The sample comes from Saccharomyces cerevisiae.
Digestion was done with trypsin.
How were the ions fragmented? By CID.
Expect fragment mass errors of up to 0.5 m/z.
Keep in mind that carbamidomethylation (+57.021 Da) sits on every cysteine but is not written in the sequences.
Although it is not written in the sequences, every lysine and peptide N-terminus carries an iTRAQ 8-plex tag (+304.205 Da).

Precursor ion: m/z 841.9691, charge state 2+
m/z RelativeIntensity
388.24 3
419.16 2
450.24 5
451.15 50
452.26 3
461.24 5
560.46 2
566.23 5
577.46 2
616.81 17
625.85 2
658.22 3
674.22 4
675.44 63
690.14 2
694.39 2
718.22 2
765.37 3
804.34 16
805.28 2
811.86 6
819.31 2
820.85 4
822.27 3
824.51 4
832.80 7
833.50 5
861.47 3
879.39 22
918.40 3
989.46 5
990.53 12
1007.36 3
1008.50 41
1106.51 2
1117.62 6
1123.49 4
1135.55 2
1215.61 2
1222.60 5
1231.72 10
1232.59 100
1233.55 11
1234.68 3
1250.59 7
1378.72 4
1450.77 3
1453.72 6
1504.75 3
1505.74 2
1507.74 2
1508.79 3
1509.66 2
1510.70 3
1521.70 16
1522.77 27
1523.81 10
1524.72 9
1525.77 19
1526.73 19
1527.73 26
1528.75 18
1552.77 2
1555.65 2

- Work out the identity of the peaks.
  451.15: y1
566.23: y2
694.39: y3
765.37: y4
879.39: y6
1008.50: y7
1123.49: y8
1222.60: y9
461.24: b1
675.44: b3
804.34: b4
918.40: b6
989.46: b7
1117.62: b8
1232.59: b9
616.81: b9^2+
990.53: y7-H2O
1106.51: y8-NH3
658.22: b3-NH3
1215.61: b9-NH3
452.26: y1 iso1
1233.55: b9 iso1

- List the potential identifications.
  RVDEGGAQDK
Confidence: 0.99
Alternative assignments: -

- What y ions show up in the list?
  y1, y2, y3, y4, y6, y7, y8 and y9.